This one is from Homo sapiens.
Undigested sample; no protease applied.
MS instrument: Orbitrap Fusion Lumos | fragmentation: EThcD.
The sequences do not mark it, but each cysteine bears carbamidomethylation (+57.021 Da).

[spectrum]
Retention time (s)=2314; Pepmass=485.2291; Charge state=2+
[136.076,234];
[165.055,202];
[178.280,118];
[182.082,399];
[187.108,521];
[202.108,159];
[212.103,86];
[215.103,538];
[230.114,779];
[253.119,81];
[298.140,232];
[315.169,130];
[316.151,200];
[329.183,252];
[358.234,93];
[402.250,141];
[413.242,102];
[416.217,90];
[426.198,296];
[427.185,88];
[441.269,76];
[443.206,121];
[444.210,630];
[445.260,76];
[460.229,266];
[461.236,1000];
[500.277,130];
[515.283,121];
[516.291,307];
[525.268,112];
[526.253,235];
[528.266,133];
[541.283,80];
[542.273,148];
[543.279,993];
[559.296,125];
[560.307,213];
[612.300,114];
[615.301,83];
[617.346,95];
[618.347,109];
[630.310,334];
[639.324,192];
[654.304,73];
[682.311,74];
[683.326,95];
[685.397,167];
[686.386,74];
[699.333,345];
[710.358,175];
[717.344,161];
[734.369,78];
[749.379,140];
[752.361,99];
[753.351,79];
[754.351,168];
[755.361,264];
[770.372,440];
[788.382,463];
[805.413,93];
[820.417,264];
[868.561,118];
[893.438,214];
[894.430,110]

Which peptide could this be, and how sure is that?
DVTQVSSAY
Confidence in the match: 99%
Runners-up: none found

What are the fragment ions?
461.236 is c4, 543.279 is b5, 230.114 is internal-TQ, 444.210 is b4, 215.103 is b2, 187.108 is a2, 788.382 is b8, 770.372 is b8-H2O, 182.082 is y1, 699.333 is b7-H2O, 630.310 is b6, 426.198 is b4-H2O, 460.229 is c4-H, 755.361 is y7, 329.183 is internal-VTQ, 526.253 is y5, 136.076 is immonium Y, 298.140 is b3-H2O, 560.307 is c5, 316.151 is b3, 717.344 is b7, 315.169 is internal-QVS, 559.296 is c5-H, 515.283 is a5, 612.300 is b6-H2O, 525.268 is b5-H2O, 805.413 is c8, 416.217 is a4, 427.185 is y4, 212.103 is internal-TQ-H2O, 253.119 is y2, 734.369 is c7

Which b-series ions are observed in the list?
b2, b3, b4, b5, b6, b7 and b8.

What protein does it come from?
Src substrate cortactin (CTTN, Q14247), residues 326 to 334.

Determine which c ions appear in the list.
c4, c5, c7 and c8.

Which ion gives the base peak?
The identity of the m/z 461.236 peak is c4: the first 4 residues (DVTQ), charge 1+.